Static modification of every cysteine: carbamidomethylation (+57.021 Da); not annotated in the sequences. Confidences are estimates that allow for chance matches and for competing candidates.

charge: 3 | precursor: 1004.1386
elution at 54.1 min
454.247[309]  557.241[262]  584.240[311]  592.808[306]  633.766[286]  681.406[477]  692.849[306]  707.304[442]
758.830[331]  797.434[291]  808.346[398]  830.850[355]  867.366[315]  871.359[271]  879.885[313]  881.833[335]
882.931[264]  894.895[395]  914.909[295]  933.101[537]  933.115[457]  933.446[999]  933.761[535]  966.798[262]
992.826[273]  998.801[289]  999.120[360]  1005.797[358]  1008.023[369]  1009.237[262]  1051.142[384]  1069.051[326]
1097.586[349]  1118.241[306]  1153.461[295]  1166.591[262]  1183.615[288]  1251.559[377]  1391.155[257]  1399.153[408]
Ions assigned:
- y6, 681.41
- y13^2, 692.85
- y25^2, 1399.15
- y25^3, 933.10
- b16^2, 914.91
Top candidate: NVPMGINNHQCDVFMASADLDAVINHK, weak
Neutral mass: 3009.394 Da

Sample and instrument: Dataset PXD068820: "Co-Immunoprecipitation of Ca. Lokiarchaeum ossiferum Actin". The sample analysed here came from Candidatus Lokiarchaeum ossiferum. Enzymatic digestion was performed using trypsin. Spectra from timsTOF HT.